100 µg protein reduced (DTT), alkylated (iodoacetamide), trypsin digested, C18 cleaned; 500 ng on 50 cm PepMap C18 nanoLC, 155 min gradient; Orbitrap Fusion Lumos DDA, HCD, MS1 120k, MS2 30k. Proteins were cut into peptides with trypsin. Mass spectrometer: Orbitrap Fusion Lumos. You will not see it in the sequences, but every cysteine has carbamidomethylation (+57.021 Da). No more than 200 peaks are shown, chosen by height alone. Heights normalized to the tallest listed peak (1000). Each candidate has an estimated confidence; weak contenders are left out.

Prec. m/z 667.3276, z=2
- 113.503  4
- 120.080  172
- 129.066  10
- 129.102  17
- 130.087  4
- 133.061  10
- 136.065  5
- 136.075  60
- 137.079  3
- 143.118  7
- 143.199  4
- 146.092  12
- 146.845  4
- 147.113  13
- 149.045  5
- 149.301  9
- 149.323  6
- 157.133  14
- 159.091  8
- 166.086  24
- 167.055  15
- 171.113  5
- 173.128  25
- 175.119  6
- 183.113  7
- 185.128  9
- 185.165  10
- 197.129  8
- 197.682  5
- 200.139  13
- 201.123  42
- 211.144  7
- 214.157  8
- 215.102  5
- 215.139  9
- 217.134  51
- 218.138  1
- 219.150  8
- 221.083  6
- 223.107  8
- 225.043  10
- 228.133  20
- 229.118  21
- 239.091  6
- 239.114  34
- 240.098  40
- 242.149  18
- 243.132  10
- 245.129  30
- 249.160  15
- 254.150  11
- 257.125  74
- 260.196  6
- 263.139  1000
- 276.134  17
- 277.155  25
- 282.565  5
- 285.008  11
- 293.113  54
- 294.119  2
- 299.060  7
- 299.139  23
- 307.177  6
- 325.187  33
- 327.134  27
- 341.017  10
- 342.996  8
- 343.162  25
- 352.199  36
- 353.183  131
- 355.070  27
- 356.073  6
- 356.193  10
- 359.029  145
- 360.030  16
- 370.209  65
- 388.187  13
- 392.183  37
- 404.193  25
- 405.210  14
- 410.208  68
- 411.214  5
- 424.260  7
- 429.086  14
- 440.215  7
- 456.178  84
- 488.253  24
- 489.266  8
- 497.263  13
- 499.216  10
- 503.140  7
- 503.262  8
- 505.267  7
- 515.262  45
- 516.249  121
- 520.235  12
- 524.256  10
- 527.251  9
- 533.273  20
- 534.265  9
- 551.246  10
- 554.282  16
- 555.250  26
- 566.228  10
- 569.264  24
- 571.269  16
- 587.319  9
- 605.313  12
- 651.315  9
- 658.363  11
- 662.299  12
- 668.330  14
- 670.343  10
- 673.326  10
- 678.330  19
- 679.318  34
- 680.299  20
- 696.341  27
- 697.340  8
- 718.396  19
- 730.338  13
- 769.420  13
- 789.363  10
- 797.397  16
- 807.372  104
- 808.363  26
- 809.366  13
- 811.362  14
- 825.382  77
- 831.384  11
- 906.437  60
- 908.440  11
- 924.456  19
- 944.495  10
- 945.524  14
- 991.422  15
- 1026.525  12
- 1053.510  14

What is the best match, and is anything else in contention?
QQIYYEVFPF
Estimated confidence: firm, 99%

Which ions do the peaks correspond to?
imm F at 120.080, imm Y at 136.075, imm Y isotope at 137.079, y1 at 166.086, internal EV-28 at 201.123, internal QI-28 at 214.157, internal EV at 229.118, b2-18 at 239.114, b2-17 at 240.098, internal QI at 242.149, y2-18 at 245.129, internal IY-28 at 249.160, b2 at 257.125, y2 at 263.139, internal IY at 277.155, internal YE at 293.113, internal YE isotope at 294.119, internal YY-28 at 299.139, internal YY at 327.134, b3-18 at 352.199, b3-17 at 353.183, b3 at 370.209, internal YEV at 392.183, y3 at 410.208, y3 isotope at 411.214, internal IYY at 440.215, internal YYE at 456.178, b4-18 at 515.262, b4-17 at 516.249, b4 at 533.273, internal YYEV at 555.250, internal IYYE at 569.264, b5-18 at 678.330, b5-17 at 679.318, b5 at 696.341, b5 isotope at 697.340, b6-18 at 807.372, b6-17 at 808.363, b6-17 isotope at 809.366, b6 at 825.382, b7-18 at 906.437, b7 at 924.456, b8-18 at 1053.510

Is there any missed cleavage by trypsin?
There are none.